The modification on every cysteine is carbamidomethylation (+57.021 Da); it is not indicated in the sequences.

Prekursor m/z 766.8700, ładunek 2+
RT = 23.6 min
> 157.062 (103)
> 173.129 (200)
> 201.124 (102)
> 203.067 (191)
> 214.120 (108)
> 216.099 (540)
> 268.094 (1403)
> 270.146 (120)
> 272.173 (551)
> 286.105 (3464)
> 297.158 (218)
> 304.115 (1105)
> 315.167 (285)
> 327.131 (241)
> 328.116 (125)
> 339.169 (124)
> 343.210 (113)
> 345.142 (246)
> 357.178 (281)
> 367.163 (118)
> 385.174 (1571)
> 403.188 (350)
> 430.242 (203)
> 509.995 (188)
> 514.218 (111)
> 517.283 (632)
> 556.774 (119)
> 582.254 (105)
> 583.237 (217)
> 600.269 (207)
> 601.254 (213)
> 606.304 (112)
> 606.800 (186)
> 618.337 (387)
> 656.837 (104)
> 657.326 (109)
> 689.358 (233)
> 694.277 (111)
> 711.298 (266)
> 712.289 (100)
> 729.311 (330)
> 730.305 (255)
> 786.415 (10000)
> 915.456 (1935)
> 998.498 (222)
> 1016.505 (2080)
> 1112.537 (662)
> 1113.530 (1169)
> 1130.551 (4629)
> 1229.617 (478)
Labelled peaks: 272.173 = y2; 343.210 = y3; 430.242 = y4; 689.358 = y7; 786.415 = y8; 915.456 = y9; 1016.505 = y10; 1130.551 = y11; 1229.617 = y12; 203.067 = b2; 304.115 = b3; 403.188 = b4; 998.498 = y10-H2O; 1112.537 = y11-H2O; 1113.530 = y11-NH3; 556.774 = y11-H2O 2+; 606.304 = y12-H2O 2+; 606.800 = y12-NH3 2+; 656.837 = y13-H2O 2+; 657.326 = y13-NH3 2+; 286.105 = b3-H2O; 385.174 = b4-H2O; 600.269 = b6-H2O; 601.254 = b6-NH3; 729.311 = b7-H2O; 173.129 = internal TV-CO; 201.124 = internal TV; 214.120 = internal VN; 216.099 = internal NT; 270.146 = internal PAT; 297.158 = internal TVN-H2O; 315.167 = internal TVN; 327.131 = internal NTE-H2O; 345.142 = internal NTE; 357.178 = internal PATS
Best candidate: DSTVNTEPATSSAPR
Probability: 99%
Chemical formula: C61H101N19O27
Mass error: +9.1 ppm
Cleavages seen: 10 of 14
Protein: Sodium/hydrogen exchanger 6 (SLC9A6, Q92581)
Residues: 636-650
Measured neutral mass: 1531.725 Da

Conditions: The sample was prepared from Homo sapiens. MS/MS fragmentation: HCD.